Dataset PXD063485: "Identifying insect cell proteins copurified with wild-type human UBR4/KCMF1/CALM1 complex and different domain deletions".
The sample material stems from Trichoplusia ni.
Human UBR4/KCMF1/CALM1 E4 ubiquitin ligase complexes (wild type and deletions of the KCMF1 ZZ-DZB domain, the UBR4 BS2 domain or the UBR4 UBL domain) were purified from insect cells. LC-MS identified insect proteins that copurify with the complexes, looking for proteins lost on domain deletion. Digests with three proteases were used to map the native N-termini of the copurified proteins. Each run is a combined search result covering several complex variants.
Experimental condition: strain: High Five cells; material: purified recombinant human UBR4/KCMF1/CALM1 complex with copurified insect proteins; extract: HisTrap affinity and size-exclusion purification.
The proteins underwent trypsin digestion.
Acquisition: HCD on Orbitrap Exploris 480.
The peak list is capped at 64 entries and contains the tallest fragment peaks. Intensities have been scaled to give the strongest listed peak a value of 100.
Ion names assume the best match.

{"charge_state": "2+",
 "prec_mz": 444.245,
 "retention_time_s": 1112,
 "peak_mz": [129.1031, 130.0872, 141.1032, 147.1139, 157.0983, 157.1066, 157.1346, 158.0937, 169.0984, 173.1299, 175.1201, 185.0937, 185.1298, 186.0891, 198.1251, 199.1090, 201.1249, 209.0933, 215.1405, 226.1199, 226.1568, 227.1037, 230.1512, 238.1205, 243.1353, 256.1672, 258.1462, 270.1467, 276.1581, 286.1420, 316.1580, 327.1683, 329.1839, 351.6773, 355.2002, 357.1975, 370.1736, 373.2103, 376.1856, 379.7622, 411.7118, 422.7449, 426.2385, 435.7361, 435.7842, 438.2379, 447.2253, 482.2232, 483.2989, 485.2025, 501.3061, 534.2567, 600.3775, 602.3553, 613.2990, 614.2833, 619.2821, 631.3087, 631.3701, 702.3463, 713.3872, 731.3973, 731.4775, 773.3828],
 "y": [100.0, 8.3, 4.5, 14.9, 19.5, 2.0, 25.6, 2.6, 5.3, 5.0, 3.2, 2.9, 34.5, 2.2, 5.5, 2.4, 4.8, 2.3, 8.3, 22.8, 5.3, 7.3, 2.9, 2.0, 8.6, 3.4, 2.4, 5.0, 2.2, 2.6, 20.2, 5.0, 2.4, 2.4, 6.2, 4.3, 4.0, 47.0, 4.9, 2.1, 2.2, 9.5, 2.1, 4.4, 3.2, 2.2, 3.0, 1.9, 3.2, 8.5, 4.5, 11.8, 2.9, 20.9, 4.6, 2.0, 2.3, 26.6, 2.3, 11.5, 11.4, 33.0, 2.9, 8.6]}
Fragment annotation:
147.1139 y1 +K
276.1581 y2 +E
373.2103 y3 +P
501.3061 y4 +K
602.3553 y5 +T
731.3973 y6 +E
157.0983 b1 +[Carbamyl]-I
286.1420 b2 +E
258.1462 b4(2+) +TK
130.0872 y1-17
355.2002 y3-18
483.2989 y4-18
713.3872 y6-18
357.1975 y6-18(2+)
129.1031 a1
435.7361 precursor-17(2+)
199.1090 internal-PE-28
209.0933 internal-PE-18
226.1568 internal-KP
227.1037 internal-PE
230.1512 internal-TK
Ranked matches:
1. [Carbamyl]-IETKPEK - 0.90
PTMs: carbamylation on the N-terminus
Elemental formula: C38H66N10O14
Share of listed intensity explained: 51%
Bond coverage: 6 of 6
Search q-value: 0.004
Taxon: Trichoplusia ni
Neutral mass: 886.475 Da
Residues the ladder does not order: none